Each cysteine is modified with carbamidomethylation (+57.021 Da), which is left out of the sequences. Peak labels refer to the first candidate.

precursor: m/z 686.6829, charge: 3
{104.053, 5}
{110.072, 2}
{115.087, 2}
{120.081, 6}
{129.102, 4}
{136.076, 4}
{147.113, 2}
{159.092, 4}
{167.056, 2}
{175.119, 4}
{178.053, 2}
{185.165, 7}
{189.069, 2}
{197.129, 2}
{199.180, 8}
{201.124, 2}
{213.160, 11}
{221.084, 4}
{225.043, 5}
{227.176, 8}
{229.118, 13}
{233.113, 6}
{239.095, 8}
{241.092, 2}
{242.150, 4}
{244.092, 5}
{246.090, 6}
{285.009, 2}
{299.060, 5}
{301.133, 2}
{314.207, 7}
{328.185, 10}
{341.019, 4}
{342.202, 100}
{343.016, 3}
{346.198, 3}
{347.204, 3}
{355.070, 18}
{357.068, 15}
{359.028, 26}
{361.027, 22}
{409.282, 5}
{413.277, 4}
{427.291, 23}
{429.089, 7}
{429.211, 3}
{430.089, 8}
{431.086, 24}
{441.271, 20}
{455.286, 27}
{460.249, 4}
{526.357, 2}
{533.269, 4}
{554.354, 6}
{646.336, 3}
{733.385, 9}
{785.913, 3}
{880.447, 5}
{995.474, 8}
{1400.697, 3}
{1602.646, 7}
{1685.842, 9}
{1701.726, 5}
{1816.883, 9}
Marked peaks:
M immonium 104.053
H immonium 110.072
a2 115.087
F immonium 120.081
y1 175.119
b3 242.150
y13(2+) 785.913
y11 1400.697
y14 1685.842
y15 1816.883
Proposed peptides:
1) AAVMDAVNAHFRPEFINR, 90%
Molecular formula: C91H140N28O25S
Monoisotopic mass: 2057.0265 Da
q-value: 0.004
Neutral mass: 2057.027 Da

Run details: Digestion protease: trypsin. Spectra from Orbitrap Fusion. The software merged each recognised isotope cluster into one peak at charge 1.